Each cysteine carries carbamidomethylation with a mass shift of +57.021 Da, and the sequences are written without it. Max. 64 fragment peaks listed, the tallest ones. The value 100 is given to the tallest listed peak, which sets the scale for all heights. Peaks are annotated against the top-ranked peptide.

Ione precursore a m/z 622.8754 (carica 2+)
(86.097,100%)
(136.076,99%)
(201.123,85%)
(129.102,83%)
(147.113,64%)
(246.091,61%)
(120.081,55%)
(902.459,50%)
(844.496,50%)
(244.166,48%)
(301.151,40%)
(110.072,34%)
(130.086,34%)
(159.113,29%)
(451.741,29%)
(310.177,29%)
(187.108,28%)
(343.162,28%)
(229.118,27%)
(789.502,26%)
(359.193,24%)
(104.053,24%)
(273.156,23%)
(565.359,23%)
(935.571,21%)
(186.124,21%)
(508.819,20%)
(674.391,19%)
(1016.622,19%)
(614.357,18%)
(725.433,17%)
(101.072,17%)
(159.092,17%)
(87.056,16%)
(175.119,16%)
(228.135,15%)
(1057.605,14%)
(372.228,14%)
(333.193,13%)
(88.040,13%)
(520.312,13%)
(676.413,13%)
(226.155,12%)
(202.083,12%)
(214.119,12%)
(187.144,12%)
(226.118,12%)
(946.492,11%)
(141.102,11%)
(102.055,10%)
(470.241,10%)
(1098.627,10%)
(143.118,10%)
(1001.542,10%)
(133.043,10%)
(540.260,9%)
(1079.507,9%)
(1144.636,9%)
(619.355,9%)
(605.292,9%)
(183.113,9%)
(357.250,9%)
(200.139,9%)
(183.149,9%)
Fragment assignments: 147.113 -> y1; 310.177 -> y2; 520.312 -> y4; 676.413 -> y5; 789.502 -> y6; 1016.622 -> y8; 508.819 -> y8²⁺; 565.359 -> y9²⁺; 229.118 -> b2; 343.162 -> b3; 725.433 -> b6; 935.571 -> b8; 1098.627 -> b9; 129.102 -> y1-H2O; 130.086 -> y1-NH3; 88.040 -> a1; 201.123 -> a2; 614.357 -> p-NH3²⁺; 200.139 -> int LN-CO; 228.135 -> int LN; 86.097 -> imm(L/I); 87.056 -> imm(N); 136.076 -> imm(Y)
Peptide call: DLNLLRPIYK [0.90]
Calculated monoisotopic mass: 1243.7289 Da
Matched intensity: 48%
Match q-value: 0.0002
From protein: S-adenosylmethionine synthase (NEMVEDRAFT_v1g181936, A7RTZ9)
Organism: Nematostella vectensis
Residues the ladder does not order: P7-I8

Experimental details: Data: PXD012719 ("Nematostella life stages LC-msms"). The sample was taken from Nematostella vectensis. The proteins had been digested by trypsin. Instrument: Q Exactive, HCD.